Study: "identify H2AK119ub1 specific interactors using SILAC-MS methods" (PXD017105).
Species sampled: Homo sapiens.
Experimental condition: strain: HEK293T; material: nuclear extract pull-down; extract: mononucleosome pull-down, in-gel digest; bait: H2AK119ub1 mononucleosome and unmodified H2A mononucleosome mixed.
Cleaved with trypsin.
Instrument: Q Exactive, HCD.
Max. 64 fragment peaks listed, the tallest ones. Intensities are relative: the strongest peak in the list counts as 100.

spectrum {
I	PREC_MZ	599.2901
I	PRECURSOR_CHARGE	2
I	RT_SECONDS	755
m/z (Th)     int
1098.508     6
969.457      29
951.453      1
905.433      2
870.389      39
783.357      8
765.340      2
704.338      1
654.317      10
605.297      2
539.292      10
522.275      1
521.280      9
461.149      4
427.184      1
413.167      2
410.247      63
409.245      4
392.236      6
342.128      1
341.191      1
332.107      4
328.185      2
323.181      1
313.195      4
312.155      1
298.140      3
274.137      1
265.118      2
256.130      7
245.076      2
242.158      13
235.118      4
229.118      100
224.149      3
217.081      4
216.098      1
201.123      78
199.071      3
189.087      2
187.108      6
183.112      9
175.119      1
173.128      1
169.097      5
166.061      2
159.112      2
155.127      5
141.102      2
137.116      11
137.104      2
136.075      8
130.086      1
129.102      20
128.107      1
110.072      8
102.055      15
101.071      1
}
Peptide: VEVSEDEPASK(+8) (confidence 0.99)
Modified residues: a heavy SILAC label on K11
Chemical formula: C43[13C]6H80N10[15N]2O22
Calculated mass: 1196.5652 Da
Share of listed intensity explained: 86%
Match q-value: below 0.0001
Source protein: Surfeit locus protein 6 (SURF6, O75683)
Species: Homo sapiens
Residues the ladder does not order: none
Ion assignments: 102.055 Imm-E, 137.116 y1-18, 141.102 int PA-28, 155.127 y1, 159.112 int VS-28, 169.097 int PA, 187.108 int VS, 189.087 int SE-28, 199.071 int SE-18, 201.123 a2, 217.081 int SE, 224.149 y2-18, 229.118 b2, 242.158 y2, 245.076 int ED, 256.130 int PAS, 298.140 int EPA, 313.195 y3, 328.185 b3, 332.107 int SED, 342.128 int DEP, 392.236 y4-18, 410.247 y4, 413.167 int DEPA, 427.184 y8-17^2, 461.149 int SEDE, 521.280 y5-18, 539.292 y5, 654.317 y6, 765.340 y7-18, 783.357 y7, 870.389 y8, 951.453 y9-18, 969.457 y9, 1098.508 y10